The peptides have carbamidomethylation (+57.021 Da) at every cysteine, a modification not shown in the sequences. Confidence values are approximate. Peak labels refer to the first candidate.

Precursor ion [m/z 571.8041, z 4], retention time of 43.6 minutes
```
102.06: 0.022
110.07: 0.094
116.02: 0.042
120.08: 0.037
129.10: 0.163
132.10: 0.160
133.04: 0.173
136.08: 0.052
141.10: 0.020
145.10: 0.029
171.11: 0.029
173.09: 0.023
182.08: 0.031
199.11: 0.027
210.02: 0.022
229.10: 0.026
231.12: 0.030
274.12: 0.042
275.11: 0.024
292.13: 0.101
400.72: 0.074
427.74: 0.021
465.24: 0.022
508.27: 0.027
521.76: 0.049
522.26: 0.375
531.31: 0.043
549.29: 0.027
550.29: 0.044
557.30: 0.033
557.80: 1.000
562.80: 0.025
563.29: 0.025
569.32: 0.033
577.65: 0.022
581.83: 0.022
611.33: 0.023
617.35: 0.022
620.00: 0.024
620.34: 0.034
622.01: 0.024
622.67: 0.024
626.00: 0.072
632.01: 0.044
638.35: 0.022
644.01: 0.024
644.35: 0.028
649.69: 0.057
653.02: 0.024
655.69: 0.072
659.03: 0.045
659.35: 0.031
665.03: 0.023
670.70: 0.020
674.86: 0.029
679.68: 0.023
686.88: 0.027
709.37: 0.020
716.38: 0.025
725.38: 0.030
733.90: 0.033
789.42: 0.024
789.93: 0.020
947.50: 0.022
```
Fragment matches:
132.10  y1
292.13  y2
653.02  y19^3
199.11  b2
569.32  b5
531.31  b10^2
581.83  b11^2
617.35  b12^2
674.86  b13^2
725.38  b14^2
789.42  b15^2
947.50  b19^2
632.01  b19^3
665.03  b20^3
274.12  y2-18
716.38  b14-18^2
171.11  a2
102.06  immonium E
110.07  immonium H
133.04  immonium C(cam)
Candidate: TPEKIKGGIHTADTKTAGSVCL [99%]
Mods: only the fixed ones; Elemental formula: C97H166N28O33S; Calculated mass: 2283.1893 Da; Backbone bonds with an ion: 12 of 21; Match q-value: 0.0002; Source protein: RNA 3'-terminal phosphate cyclase (RTCA, O00442); Protein positions: 80-101; Neutral mass: 2283.187 Da; Order not fixed by the main ion series: T1-P2, K4-I5, K6-H10, T16-S19

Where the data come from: The sample was prepared from Homo sapiens. The sample: material: prefrontal cortex, sarkosyl-insoluble filament extract; clinical group: FTLD-TDP type C; extract: sarkosyl-insoluble, chymotrypsin digest; fraction: 4. Protein digestion was performed with chymotrypsin. The peptide ions were fragmented by HCD; the mass spectrometer was Q Exactive Plus.